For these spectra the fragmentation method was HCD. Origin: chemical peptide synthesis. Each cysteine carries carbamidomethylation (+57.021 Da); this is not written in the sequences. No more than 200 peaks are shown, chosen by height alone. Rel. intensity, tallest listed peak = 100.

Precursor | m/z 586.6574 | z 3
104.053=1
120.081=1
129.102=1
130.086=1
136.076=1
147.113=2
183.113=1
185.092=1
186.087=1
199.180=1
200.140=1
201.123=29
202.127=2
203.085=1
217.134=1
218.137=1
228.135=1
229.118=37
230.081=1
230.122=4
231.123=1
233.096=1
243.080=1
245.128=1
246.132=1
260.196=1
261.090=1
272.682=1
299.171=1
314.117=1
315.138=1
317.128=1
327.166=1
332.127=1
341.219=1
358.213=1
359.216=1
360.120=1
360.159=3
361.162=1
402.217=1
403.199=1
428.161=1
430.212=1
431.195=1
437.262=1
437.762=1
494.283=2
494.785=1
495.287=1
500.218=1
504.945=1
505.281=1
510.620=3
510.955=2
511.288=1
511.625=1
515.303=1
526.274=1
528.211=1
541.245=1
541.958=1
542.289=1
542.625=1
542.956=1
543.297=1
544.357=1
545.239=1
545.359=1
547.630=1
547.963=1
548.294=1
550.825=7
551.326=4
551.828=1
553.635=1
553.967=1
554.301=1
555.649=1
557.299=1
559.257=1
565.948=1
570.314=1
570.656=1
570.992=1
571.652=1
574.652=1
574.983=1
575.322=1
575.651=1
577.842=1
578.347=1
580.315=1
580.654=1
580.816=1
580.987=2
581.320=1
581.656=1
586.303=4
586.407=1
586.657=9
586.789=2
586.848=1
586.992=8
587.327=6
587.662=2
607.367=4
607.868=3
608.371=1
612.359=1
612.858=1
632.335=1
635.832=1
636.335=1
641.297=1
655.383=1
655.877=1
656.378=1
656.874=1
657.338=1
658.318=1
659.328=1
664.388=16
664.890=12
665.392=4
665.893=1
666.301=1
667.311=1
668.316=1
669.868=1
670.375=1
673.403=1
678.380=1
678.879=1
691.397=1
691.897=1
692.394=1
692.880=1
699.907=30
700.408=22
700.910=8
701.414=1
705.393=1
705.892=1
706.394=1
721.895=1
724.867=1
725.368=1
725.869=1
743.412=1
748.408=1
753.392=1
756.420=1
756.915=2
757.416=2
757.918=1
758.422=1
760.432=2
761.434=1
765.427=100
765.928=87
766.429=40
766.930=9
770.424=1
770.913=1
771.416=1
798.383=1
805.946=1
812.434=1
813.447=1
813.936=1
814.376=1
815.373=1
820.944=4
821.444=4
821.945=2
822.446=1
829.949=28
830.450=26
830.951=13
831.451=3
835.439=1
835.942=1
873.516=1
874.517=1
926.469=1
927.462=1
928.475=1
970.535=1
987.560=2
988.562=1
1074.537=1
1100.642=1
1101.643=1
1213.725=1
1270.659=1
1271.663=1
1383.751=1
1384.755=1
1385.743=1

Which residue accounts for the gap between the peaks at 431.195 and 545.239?
Difference 114.044, in line with asparagine (N) (residue mass 114.043).

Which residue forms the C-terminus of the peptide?
Lysine, written K.

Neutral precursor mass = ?
With 1.00728 as the proton mass, (m/z − 1.00728) × 3 = 1756.950 Da.

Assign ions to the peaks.
147.113 (y1 +K), 260.196 (y2 +I), 544.357 (y4 +RQ), 272.682 (y4²⁺), 673.403 (y5 +E), 760.432 (y6 +S), 873.516 (y7 +L), 437.262 (y7²⁺), 987.560 (y8 +N), 494.283 (y8²⁺), 1100.642 (y9 +L), 550.825 (y9²⁺), 1213.725 (y10 +L), 607.367 (y10²⁺), 664.388 (y11²⁺ +N), 699.907 (y12²⁺ +A), 765.427 (y13²⁺ +M), 510.620 (y13³⁺), 829.949 (y14²⁺ +E), 553.635 (y14³⁺), 229.118 (b2 +VE), 360.159 (b3 +M), 431.195 (b4 +A), 545.239 (b5 +N), 658.318 (b6 +L), 129.102 (y1-H2O), 130.086 (y1-NH3), 655.383 (y5-H2O), 743.412 (y6-NH3), 970.535 (y8-NH3), 655.877 (y11-NH3²⁺), 691.397 (y12-NH3²⁺), 756.420 (y13-H2O²⁺), 756.915 (y13-NH3²⁺), 820.944 (y14-H2O²⁺), 528.211 (b5-NH3), 641.297 (b6-NH3), 753.392 (b7-H2O), 201.123 (a2), 403.199 (a4), 580.654 (precursor-H2O³⁺), 580.987 (precursor-NH3³⁺), 586.657 (precursor³⁺), 186.087 (AN internal), 200.140 (NL-CO internal), 203.085 (MA internal), 228.135 (NL internal), 233.096 (EM-CO internal), 243.080 (EM-H2O internal), 261.090 (EM internal), 299.171 (ANL internal), 314.117 (EMA-H2O internal), 317.128 (MAN internal), 332.127 (EMA internal), 341.219 (NLL internal), 430.212 (MANL internal), 104.053 (imm. M), 202.127 (a2+i), 230.122 (b2+i), 231.123 (b2+2i), 361.162 (b3+i), 437.762 (y7²⁺+i), 494.785 (y8²⁺+i), 495.287 (y8²⁺+2i), 510.955 (y13³⁺+i), 511.288 (y13³⁺+2i), 511.625 (y13³⁺+3i), 545.359 (y4+i), 551.326 (y9²⁺+i), 551.828 (y9²⁺+2i), 553.967 (y14³⁺+i), 554.301 (y14³⁺+2i), 581.320 (precursor-NH3³⁺+i), 581.656 (precursor-NH3³⁺+2i), 586.992 (precursor³⁺+i), 587.327 (precursor³⁺+2i), 587.662 (precursor³⁺+3i), 607.868 (y10²⁺+i), 608.371 (y10²⁺+2i), 656.378 (y11-NH3²⁺+i), 656.874 (y11-NH3²⁺+2i), 659.328 (b6+i), 664.890 (y11²⁺+i), 665.392 (y11²⁺+2i), 665.893 (y11²⁺+3i), 691.897 (y12-NH3²⁺+i), 692.394 (y12-NH3²⁺+2i), 700.408 (y12²⁺+i), 700.910 (y12²⁺+2i), 701.414 (y12²⁺+3i), 757.416 (y13-NH3²⁺+i), 757.918 (y13-NH3²⁺+2i), 758.422 (y13-NH3²⁺+3i), 761.434 (y6+i), 765.928 (y13²⁺+i), 766.429 (y13²⁺+2i), 766.930 (y13²⁺+3i), 821.444 (y14-H2O²⁺+i), 821.945 (y14-H2O²⁺+2i), 822.446 (y14-H2O²⁺+3i), 830.450 (y14²⁺+i), 830.951 (y14²⁺+2i), 831.451 (y14²⁺+3i), 874.517 (y7+i), 988.562 (y8+i), 1101.643 (y9+i)

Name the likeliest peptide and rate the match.
VEMANLLNLSERQIK
Estimated confidence: 0.99